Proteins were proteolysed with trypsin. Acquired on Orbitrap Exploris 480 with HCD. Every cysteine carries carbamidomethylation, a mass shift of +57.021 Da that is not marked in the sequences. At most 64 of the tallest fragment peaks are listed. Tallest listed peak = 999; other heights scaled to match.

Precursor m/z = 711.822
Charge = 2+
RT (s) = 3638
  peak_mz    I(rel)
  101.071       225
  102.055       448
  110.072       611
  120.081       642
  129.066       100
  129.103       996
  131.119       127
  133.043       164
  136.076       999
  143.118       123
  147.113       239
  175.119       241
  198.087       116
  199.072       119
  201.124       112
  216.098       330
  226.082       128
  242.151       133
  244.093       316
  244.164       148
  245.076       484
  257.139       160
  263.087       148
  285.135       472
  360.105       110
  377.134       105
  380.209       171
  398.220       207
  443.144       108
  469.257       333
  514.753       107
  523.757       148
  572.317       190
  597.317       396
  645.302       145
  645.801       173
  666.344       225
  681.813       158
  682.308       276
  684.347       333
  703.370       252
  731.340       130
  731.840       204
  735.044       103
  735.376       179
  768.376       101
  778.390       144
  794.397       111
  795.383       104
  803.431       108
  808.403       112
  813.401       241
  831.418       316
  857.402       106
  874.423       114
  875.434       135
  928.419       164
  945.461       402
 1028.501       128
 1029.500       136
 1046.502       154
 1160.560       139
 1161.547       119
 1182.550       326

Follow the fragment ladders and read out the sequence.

The precursor is at m/z 711.822, its charge is 2+, and its neutral mass is 1421.629 Da.

b ladder, starting at 1.007 for a proton, read from the N-terminus:
b2 285.135: +284.128 = tentatively F + H, order unknown
b3 398.220: +113.085 = L/I
b4 469.257: +71.037 = A
b5 597.317: +128.060 = Q
b6 684.347: +87.030 = S
b7 831.418: +147.071 = F
b8 945.461: +114.043 = N
b9 1046.502: +101.041 = T
b10 1160.560: +114.058 = N
Beyond the last b ion, up to the whole peptide (MH+, less water): 244.07 = tentatively D + E, order unknown

Result: <gap 284.128>LAQSFNTN<gap 244.07>, incomplete where a mass is shown. L stands for leucine or isoleucine, which have the same mass.

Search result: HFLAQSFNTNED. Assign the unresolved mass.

- HF: calculated 284.127, observed 284.128
- ED: calculated 244.070, observed 244.07
Its calculated mass is 1421.621 Da, and the precursor gives 1421.629.

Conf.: 99%
Explained peaks: 101.071 (imm Q), 102.055 (imm E), 110.072 (imm H), 120.081 (imm F), 198.087 (int(QS-H2O)), 216.098 (int(QS)), 226.082 (int(NE-H2O)), 244.093 (int(NE)), 245.076 (y2-H2O), 257.139 (a2), 263.087 (y2), 285.135 (b2), 360.105 (y3-NH3), 377.134 (y3), 380.209 (b3-H2O), 398.220 (b3), 469.257 (b4), 514.753 (b9-H2O^2+), 523.757 (b9^2+), 597.317 (b5), 645.302 (b11^2+), 645.801 (b11^2+ iso1), 666.344 (b6-H2O), 684.347 (b6), 813.401 (b7-H2O), 831.418 (b7), 945.461 (b8), 1028.501 (b9-H2O), 1029.500 (b9-H2O iso1), 1046.502 (b9), 1160.560 (b10)